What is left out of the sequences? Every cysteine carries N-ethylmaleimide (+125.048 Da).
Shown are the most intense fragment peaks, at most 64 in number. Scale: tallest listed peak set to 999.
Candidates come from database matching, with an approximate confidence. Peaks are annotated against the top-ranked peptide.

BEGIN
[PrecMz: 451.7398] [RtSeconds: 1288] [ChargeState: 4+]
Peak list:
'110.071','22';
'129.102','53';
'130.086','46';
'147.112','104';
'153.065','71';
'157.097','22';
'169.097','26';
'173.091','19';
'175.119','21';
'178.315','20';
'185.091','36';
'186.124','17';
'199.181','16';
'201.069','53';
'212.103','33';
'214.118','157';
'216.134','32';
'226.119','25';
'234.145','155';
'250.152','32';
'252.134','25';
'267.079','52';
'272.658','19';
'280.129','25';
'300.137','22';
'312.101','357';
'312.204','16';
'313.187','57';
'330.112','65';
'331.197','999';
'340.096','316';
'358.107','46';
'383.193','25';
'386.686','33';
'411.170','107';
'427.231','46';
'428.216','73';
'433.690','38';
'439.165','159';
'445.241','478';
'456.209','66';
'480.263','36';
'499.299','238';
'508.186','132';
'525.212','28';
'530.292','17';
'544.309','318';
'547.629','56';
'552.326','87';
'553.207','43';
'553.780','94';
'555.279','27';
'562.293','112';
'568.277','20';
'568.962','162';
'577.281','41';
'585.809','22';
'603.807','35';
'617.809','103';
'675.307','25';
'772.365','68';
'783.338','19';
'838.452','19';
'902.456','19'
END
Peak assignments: 175.12 [y1 +R]; 499.30 [y4 +PQV]; 250.15 [y4 2+]; 902.46 [y8]; 577.28 [y11 2+ +GGH]; 568.96 [y17 3+]; 552.33 [b6]; 480.26 [b11 2+]; 553.78 [b12 2+ +M[Oxidation]]; 617.81 [b13 2+ +Q]; 838.45 [y8-CH4SO]; 110.07 [imm. H]
Top candidate: VARPAGVGGHGM[Oxidation]QAPQVR [90%]
Mods: oxidation on M12
Elemental formula: C75H126N28O22S
Calculated monoisotopic mass: 1802.9322 Da
Mass error: -1.2 ppm
Explained intensity: 15%
Bonds covered: 9 of 17
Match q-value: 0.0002
Protein match: RNA helicase (FGENESH: predicted gene_18.30, A0A0K3CR90)
Protein positions: 436-453
Protein's organism: Rhodotorula toruloides
Neutral mass: 1802.930 Da
Residues the ladder does not order: A2-G6, G8-H10, P15-V17
Another precursor seems to contribute: ECVNPSK/2 at m/z 451.21, with 147.11 [y1]; 234.15 [y2]; 331.20 [y3]; 358.11 [b2]; 445.24 [y4]; 544.31 [y5]; 772.37 [y6]

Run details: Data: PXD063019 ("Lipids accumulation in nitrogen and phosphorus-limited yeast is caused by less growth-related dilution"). Organisms in this study: Yarrowia lipolytica and Rhodotorula toruloides. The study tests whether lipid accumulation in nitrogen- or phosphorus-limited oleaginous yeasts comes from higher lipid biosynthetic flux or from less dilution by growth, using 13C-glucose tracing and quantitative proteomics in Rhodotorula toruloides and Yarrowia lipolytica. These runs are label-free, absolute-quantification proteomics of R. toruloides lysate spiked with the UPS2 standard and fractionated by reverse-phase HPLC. Protease: trypsin. Dissociation method: HCD.